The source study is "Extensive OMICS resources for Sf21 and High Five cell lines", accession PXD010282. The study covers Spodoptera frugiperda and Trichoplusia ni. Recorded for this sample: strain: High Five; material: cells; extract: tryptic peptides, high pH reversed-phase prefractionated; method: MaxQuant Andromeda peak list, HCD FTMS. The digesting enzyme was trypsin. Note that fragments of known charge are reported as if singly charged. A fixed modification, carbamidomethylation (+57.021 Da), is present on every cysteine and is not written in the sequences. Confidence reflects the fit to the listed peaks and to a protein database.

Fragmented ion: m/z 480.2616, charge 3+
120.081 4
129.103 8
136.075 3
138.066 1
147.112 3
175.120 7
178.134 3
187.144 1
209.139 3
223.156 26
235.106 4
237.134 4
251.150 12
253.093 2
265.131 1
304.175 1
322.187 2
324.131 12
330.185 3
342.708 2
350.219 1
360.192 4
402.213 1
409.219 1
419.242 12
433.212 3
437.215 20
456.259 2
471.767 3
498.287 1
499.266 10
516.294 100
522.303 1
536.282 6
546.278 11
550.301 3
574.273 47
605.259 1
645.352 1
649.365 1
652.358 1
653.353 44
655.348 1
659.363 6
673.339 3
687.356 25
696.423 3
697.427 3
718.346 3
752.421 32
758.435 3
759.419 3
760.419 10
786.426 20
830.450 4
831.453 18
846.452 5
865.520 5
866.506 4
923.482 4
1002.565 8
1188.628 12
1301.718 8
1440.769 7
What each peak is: 175.120 y1 +R, 419.242 y3 +PF, 516.294 y4 +P, 653.353 y5 +H, 752.421 y6 +V, 1002.565 y8 +HI, 1188.628 y10 +AD, 1301.718 y11 +I, 251.150 b2 +HI, 322.187 b3 +A, 437.215 b4 +D, 574.273 b5 +H, 687.356 b6 +I, 786.426 b7 +V, 923.482 b8 +H, 402.213 y3-NH3, 499.266 y4-NH3, 304.175 b3-H2O, 223.156 a2, 409.219 a4, 546.278 a5, 659.363 a6, 758.435 a7, 209.139 int VH-CO, 237.134 int VH, 253.093 int DH, 324.131 int ADH, 350.219 int HIV, 120.081 imm(F)
Putative peptide: HIADHIVHPPFR (confidence 0.99)
PTMs: none
Formula: C67H99N21O15
Monoisotopic mass: 1437.7630 Da
Matched intensity: 77%
Bond coverage: 10 of 11
Residues whose order the peaks leave open: P10-F11